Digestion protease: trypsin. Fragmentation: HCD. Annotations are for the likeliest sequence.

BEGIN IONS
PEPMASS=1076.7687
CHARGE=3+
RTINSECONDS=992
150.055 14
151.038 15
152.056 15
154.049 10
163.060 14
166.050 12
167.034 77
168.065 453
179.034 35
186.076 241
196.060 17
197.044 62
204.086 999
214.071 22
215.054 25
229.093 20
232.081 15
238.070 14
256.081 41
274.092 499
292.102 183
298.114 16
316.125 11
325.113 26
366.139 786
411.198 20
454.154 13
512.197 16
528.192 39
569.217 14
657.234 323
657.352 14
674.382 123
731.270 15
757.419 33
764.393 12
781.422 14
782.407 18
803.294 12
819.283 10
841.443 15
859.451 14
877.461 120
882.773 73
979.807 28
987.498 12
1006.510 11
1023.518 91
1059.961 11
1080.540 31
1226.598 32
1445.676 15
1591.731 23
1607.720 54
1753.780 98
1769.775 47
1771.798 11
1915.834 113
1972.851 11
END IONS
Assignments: no ion series assigned
Leading candidate: no confident match
Neutral mass: 3227.284 Da